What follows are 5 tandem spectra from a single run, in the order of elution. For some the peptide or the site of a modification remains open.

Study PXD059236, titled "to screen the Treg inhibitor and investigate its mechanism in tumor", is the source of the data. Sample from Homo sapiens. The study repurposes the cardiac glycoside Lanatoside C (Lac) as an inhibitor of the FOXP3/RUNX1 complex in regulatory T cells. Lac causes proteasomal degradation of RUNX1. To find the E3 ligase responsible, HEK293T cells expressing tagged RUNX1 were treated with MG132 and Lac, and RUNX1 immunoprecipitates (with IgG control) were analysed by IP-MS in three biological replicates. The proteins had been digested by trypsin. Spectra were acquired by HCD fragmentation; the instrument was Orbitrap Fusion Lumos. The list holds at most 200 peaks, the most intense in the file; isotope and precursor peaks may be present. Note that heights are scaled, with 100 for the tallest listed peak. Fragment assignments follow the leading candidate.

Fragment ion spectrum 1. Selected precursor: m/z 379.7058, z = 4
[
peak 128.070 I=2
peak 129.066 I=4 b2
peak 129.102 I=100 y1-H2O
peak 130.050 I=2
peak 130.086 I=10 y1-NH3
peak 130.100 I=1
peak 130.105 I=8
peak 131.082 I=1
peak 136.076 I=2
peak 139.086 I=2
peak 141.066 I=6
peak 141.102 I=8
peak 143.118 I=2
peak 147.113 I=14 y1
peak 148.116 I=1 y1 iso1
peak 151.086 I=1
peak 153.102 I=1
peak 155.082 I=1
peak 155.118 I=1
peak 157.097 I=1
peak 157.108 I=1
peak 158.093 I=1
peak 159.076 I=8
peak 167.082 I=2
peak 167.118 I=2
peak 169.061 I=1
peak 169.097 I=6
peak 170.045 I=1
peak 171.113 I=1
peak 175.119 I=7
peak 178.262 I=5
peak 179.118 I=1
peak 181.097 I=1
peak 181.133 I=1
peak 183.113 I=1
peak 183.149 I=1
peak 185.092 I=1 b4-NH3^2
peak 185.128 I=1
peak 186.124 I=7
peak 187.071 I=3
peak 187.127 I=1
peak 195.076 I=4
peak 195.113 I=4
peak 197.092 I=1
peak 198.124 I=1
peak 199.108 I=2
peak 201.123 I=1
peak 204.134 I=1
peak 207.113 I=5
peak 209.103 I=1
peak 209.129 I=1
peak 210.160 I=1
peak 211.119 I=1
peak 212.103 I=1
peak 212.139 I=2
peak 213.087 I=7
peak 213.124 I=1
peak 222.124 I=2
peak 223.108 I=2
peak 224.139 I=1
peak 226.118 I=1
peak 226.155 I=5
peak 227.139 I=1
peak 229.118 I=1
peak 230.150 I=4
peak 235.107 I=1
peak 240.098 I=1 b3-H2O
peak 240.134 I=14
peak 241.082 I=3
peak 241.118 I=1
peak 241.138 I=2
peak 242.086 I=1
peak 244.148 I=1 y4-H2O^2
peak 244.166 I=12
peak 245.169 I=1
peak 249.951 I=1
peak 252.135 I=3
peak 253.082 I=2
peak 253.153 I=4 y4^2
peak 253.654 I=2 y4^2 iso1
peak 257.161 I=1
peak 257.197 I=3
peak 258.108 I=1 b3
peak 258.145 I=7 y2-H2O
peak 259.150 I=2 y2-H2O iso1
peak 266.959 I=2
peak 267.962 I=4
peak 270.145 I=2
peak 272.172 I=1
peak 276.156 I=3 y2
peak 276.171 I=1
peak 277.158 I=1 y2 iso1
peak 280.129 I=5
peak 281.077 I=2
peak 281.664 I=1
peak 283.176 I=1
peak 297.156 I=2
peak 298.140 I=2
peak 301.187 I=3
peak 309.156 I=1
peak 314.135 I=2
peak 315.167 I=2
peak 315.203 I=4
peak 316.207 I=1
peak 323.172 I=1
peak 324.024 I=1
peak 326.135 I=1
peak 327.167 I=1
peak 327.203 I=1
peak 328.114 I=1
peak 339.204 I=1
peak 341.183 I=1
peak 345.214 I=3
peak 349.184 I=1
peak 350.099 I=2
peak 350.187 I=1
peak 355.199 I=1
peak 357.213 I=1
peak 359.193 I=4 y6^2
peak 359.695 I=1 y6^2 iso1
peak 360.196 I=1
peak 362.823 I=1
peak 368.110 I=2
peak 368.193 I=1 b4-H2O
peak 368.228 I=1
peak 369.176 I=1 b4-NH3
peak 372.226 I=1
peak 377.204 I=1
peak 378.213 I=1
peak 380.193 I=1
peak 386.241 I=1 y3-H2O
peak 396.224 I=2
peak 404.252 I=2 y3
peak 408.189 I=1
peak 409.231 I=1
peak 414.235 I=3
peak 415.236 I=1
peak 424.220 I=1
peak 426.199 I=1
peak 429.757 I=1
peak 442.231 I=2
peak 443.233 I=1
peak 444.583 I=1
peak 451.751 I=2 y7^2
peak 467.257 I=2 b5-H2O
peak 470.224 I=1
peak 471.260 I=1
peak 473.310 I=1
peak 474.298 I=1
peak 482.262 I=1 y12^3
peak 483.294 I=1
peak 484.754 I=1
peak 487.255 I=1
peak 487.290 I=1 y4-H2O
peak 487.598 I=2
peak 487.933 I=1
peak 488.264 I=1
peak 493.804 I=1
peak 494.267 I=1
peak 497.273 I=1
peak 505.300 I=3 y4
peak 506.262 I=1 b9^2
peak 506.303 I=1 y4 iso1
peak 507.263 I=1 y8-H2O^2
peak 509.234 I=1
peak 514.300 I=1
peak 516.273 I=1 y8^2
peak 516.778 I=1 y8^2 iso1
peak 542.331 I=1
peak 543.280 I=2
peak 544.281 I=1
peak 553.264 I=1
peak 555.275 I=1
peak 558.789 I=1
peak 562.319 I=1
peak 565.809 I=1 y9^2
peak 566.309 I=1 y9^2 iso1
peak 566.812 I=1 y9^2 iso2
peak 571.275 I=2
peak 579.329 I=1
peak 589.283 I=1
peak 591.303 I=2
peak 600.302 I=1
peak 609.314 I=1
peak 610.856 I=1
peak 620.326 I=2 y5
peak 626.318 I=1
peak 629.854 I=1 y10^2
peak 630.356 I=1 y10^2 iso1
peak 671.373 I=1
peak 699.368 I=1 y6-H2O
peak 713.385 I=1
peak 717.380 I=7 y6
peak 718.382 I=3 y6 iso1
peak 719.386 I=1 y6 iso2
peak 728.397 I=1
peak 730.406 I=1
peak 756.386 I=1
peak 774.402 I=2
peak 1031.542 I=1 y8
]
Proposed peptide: AGEKVEK[Carbamidomethyl]PDTKEK (80%); alternatively AGEK[Carbamidomethyl]VEKPDTKEK (5%)

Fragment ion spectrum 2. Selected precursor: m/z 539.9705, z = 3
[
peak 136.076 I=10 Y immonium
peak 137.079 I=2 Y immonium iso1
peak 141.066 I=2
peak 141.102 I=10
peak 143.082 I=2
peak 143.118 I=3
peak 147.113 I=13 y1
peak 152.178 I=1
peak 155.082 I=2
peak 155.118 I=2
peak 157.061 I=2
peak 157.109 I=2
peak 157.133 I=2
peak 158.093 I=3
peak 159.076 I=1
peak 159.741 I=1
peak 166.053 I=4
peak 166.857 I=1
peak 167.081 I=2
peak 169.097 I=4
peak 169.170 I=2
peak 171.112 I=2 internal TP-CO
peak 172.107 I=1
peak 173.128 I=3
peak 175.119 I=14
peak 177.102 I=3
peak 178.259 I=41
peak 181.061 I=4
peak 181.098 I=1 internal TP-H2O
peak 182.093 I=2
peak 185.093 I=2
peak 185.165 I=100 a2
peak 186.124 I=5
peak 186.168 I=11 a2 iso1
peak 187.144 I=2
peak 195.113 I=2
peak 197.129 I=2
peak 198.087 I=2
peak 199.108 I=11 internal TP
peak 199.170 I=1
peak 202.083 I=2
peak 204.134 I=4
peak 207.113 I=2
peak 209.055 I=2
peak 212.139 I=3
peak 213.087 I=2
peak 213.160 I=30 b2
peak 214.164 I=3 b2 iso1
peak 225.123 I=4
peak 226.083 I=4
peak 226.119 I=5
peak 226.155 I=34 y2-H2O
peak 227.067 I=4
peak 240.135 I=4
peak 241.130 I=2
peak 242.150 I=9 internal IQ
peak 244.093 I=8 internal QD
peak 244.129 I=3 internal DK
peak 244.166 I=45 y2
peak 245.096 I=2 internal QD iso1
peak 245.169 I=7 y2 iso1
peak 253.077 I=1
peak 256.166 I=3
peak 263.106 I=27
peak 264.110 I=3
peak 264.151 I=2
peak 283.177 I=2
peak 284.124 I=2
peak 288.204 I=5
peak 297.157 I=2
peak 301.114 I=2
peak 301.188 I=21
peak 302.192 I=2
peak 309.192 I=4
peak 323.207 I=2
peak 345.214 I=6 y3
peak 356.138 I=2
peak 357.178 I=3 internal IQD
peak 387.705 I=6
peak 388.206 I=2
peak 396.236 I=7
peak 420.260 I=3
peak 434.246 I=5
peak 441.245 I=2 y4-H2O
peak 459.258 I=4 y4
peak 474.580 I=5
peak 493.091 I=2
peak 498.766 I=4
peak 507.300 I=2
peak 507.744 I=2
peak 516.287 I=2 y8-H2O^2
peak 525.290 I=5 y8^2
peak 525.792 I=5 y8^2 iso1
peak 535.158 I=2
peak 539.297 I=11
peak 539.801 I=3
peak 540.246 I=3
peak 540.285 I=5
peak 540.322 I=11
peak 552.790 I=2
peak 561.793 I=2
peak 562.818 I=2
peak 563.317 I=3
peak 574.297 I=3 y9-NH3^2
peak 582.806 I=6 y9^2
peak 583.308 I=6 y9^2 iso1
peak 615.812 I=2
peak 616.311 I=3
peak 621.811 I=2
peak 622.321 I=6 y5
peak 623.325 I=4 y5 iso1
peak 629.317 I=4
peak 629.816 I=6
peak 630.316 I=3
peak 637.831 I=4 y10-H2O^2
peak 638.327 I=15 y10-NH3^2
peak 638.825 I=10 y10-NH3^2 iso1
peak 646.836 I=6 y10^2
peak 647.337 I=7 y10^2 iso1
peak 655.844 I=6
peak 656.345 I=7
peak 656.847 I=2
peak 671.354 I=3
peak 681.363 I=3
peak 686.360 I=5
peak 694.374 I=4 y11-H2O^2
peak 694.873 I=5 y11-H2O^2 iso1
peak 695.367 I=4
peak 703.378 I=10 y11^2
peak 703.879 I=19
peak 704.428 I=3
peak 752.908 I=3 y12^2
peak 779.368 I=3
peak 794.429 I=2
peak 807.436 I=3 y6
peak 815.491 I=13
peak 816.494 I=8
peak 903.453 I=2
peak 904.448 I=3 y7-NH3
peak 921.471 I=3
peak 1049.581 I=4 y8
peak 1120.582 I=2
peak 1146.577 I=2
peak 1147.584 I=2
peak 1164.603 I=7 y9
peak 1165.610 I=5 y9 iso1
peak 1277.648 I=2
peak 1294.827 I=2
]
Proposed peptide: LVIQDKNK[Carbamidomethyl]YNTPK (90%)
Mass error: +0.7 ppm | Share of listed intensity explained: 49% | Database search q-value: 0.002

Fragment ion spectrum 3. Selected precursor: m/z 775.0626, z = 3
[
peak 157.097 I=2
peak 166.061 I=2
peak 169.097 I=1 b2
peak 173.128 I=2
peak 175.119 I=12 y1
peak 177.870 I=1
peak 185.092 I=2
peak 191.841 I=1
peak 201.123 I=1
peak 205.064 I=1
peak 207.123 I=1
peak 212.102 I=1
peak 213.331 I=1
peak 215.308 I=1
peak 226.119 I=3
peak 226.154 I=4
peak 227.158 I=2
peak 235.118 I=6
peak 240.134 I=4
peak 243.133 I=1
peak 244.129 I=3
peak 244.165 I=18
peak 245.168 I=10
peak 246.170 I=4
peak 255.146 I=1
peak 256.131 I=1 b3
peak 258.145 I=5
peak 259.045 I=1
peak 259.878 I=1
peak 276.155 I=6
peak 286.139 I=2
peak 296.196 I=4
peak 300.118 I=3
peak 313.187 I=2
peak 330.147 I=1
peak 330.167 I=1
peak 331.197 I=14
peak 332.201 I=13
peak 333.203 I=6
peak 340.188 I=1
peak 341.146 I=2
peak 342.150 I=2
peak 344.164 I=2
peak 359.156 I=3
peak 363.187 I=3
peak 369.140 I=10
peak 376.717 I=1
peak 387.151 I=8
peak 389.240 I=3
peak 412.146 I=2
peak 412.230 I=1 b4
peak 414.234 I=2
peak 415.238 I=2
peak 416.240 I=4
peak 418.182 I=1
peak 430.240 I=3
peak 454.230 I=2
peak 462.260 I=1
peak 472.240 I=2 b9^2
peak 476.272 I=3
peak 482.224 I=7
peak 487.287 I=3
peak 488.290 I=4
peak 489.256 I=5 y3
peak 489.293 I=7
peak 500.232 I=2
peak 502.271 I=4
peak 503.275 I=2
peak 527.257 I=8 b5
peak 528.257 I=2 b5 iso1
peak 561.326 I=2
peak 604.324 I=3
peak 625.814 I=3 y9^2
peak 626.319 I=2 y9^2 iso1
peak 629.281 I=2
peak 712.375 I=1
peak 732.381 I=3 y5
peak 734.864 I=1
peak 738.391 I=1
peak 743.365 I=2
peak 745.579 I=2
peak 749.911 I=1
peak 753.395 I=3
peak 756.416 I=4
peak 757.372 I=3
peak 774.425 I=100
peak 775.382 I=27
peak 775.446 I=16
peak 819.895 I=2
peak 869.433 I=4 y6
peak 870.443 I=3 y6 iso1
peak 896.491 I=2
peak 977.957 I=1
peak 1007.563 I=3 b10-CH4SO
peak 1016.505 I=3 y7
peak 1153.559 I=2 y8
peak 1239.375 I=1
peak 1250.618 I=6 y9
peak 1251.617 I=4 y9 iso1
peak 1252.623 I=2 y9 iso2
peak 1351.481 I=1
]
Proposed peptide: APSRN[Deamidated]GM[Oxidation]VLKPHFHKDWQR picked at isotope +2 (90%)
Share of listed intensity explained: 15%

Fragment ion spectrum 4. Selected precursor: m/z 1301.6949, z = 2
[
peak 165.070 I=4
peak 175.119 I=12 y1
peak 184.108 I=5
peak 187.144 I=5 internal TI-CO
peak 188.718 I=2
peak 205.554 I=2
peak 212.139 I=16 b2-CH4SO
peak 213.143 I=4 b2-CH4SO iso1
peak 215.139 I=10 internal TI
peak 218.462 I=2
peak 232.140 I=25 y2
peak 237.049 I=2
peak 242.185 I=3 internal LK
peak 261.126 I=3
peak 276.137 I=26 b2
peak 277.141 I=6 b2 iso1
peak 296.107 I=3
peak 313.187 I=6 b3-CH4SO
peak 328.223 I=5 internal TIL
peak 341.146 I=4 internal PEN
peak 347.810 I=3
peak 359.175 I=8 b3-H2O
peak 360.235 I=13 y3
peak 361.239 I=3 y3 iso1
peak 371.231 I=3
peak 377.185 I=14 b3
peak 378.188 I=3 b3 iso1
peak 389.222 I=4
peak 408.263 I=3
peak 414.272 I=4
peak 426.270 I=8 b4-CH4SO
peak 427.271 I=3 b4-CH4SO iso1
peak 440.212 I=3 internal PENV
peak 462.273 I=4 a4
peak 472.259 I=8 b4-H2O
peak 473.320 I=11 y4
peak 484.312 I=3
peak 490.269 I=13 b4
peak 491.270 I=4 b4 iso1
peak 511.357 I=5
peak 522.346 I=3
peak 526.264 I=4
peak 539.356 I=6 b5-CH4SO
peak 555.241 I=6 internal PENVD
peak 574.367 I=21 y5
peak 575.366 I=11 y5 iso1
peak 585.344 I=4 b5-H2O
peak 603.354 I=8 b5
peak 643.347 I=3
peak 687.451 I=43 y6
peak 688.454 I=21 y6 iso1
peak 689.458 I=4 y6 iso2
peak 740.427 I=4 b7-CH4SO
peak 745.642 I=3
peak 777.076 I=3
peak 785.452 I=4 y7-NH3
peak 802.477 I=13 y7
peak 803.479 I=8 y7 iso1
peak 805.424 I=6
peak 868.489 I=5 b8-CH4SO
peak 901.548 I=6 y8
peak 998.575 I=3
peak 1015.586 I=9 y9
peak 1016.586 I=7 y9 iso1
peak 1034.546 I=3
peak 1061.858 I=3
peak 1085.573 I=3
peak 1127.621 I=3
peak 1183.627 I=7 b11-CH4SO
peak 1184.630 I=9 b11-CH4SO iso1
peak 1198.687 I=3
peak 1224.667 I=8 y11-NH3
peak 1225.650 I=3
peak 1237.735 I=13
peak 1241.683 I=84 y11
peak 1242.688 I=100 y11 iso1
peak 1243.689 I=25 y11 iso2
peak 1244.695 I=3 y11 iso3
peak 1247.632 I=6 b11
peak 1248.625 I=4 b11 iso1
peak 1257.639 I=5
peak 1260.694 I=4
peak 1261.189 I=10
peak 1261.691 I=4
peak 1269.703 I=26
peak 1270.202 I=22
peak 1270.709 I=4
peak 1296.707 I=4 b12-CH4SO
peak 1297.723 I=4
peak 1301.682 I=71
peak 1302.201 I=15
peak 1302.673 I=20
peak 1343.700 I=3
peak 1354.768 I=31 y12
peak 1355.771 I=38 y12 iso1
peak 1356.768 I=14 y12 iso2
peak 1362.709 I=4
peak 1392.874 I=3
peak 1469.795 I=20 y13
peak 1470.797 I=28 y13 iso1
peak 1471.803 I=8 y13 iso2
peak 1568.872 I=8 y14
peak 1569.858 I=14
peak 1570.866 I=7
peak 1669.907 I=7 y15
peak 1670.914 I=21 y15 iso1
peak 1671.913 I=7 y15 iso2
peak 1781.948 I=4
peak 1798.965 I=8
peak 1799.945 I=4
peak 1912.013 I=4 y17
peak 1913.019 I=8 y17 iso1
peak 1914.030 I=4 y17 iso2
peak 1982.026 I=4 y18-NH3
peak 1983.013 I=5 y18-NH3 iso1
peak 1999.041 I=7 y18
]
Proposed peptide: M[Oxidation]KTILSNQTVDIPENVDITLKGR picked at isotope +1 (99%)
Share of listed intensity explained: 72% | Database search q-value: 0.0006

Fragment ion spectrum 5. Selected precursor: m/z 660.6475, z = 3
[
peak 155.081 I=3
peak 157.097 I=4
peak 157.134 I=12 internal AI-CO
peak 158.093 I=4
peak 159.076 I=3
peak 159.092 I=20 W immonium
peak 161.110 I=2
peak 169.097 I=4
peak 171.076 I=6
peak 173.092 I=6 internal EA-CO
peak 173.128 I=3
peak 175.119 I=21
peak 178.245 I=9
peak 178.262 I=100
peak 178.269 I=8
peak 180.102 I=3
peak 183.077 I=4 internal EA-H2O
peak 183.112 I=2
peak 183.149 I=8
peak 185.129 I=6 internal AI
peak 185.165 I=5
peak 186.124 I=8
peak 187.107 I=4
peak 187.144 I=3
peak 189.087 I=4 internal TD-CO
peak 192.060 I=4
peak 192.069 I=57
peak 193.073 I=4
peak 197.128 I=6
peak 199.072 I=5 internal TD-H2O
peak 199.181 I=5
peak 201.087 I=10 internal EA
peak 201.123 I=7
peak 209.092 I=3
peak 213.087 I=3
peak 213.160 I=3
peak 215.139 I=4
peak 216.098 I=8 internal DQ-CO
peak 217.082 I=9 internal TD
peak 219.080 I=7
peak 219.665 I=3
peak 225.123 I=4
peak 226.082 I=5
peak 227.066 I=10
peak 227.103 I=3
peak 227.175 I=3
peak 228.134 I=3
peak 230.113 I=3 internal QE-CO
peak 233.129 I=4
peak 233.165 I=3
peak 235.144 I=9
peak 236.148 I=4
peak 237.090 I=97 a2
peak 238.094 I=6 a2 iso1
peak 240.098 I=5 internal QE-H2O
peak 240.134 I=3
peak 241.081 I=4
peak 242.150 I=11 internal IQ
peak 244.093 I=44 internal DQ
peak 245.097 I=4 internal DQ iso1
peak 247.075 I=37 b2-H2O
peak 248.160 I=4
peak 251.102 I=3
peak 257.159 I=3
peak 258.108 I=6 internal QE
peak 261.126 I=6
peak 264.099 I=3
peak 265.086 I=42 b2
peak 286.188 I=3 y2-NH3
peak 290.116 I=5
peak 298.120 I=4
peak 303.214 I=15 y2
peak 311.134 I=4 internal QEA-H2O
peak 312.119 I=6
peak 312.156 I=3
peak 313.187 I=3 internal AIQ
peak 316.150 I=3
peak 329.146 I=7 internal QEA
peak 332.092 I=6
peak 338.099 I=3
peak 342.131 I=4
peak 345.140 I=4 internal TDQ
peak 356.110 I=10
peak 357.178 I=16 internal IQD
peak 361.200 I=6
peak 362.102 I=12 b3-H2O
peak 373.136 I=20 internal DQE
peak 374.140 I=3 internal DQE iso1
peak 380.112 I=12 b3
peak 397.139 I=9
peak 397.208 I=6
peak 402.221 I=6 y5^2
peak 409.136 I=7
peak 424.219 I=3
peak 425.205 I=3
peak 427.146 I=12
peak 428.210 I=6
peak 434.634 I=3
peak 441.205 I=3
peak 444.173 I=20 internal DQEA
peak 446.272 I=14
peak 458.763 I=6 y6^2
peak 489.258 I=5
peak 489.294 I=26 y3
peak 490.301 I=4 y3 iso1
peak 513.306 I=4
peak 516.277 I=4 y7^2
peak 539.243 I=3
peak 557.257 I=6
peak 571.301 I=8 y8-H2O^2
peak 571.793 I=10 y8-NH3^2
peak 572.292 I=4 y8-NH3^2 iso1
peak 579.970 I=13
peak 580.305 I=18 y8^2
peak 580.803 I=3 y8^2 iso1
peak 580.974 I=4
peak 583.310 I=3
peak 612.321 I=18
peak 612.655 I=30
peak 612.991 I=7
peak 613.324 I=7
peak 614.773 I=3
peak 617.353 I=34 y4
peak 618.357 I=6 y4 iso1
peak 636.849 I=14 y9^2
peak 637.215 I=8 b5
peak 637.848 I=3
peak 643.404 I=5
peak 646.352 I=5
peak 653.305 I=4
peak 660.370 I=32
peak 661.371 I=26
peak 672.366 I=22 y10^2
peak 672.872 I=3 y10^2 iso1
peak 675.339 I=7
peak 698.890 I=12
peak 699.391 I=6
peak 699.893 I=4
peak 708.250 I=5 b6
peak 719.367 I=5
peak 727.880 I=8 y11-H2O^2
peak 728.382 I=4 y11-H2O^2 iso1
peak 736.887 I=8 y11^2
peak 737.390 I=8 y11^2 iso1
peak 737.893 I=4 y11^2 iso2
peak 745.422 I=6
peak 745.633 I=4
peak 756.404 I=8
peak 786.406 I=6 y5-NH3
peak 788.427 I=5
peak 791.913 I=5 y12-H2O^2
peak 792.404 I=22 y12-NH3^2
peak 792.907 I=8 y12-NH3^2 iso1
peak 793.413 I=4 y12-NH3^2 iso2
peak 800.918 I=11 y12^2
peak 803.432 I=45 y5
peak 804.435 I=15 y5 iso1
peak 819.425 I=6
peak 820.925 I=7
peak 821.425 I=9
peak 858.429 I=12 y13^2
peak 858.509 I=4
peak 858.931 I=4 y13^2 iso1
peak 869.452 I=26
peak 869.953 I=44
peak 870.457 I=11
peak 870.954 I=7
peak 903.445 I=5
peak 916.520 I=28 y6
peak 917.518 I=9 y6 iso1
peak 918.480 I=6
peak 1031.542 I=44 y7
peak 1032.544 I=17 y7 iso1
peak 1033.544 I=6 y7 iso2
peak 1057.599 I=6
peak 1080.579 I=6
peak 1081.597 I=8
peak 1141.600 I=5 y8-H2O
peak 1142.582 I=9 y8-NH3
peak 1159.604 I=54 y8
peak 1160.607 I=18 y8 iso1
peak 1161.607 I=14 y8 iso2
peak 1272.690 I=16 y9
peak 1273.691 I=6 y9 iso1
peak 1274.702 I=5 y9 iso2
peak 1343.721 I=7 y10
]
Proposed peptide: M[Dioxidation]TDQEAIQDLWQWRK (85%)
Mass error: -0.0 ppm | Share of listed intensity explained: 54% | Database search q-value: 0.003